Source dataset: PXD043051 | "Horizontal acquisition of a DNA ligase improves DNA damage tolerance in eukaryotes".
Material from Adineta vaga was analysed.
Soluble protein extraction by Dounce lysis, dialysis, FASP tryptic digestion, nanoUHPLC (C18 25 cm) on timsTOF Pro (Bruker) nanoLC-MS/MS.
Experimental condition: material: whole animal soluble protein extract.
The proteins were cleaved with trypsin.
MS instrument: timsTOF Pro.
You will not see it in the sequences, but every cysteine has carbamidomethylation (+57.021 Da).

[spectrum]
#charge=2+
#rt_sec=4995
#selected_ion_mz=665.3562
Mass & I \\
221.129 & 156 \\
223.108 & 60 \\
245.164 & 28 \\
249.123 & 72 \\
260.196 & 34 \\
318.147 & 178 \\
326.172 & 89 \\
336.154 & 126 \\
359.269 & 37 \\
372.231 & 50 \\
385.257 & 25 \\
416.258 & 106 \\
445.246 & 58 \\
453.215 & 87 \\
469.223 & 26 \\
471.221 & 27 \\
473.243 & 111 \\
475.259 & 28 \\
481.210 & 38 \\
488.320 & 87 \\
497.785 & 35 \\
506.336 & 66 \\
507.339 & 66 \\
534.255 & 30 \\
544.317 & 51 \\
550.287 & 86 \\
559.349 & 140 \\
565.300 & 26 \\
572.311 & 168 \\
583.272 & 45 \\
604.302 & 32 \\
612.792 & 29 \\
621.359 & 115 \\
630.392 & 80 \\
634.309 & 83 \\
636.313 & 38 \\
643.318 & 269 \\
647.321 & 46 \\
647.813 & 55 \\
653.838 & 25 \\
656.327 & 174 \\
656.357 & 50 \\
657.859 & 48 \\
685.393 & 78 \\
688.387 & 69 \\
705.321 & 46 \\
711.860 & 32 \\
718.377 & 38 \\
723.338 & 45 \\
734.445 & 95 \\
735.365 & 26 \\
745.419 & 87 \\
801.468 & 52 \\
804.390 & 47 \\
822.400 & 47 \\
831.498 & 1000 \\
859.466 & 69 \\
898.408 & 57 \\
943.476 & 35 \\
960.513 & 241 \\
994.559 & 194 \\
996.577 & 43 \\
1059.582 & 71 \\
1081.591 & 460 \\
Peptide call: TFSYPLDFVLK
Confidence: 99%
Close rivals: none in contention
Modifications: none
Elemental formula: C66H96N12O17
Theoretical neutral mass: 1328.7016 Da
Matched intensity: 53%
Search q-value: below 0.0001
Neutral mass: 1328.698 Da
Peaks accounted for:
y7 831.498
y9 1081.591
y8 994.559
b3-H2O 318.147
int PLDFV 572.311
a2 221.129
b3 336.154
y5 621.359
y7++ 416.258
y6 734.445
int PLD 326.172
y4-H2O 488.320
int PLDFVL 685.393
b2 249.123
y4 506.336
prec-H2O++ 656.357
b4-H2O 481.210
y3 359.269
y8++ 497.785
y2 260.196